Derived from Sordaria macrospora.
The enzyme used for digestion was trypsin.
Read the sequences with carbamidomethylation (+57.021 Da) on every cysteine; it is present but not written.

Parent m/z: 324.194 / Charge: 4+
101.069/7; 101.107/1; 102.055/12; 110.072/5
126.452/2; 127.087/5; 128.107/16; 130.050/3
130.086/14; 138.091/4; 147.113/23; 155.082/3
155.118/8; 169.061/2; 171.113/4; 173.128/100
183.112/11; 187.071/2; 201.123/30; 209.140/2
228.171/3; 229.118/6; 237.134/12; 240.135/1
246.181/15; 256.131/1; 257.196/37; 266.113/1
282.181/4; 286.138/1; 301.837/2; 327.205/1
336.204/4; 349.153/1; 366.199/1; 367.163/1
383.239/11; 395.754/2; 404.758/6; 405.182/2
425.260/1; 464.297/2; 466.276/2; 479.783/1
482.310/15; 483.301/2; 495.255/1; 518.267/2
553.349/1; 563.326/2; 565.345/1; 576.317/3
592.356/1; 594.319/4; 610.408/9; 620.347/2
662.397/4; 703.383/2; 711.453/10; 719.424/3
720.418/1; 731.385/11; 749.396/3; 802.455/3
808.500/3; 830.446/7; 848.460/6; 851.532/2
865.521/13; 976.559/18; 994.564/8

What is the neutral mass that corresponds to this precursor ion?
(m/z − 1.00728) × 4 = 1292.747 Da.

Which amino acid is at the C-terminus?
Lysine [K].

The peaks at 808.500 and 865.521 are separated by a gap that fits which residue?
The gap equals 57.021 and corresponds to glycine (G), which has a residue mass of 57.021.

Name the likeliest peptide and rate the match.
VTVEGPTKVHVK [very high]

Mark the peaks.
- 101.11: imm K
- 102.06: imm E
- 110.07: imm H
- 127.09: GP-CO internal
- 130.09: y1-NH3
- 147.11: y1
- 155.08: GP internal
- 169.06: EG-H2O internal
- 173.13: a2
- 183.11: b2-H2O
- 187.07: EG internal
- 201.12: b2
- 209.14: VH-CO internal
- 228.17: y2-H2O
- 229.12: VE internal
- 237.13: VH internal
- 246.18: y2
- 256.13: GPT internal
- 282.18: b3-H2O
- 286.14: VEG internal
- 327.21: PTK internal
- 336.20: VHV internal
- 383.24: y3
- 395.75: y7-H2O++
- 404.76: y7++
- 464.30: y4-H2O
- 466.28: TKVH internal
- 482.31: y4
- 563.33: PTKVH internal
- 610.41: y5
- 662.40: PTKVHV internal
- 711.45: y6
- 808.50: y7
- 865.52: y8
- 976.56: y9-H2O
- 994.56: y9

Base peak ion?
m/z 173.128 is assigned as a2, that is, the first 2 residues (VT), charge 1+, minus CO.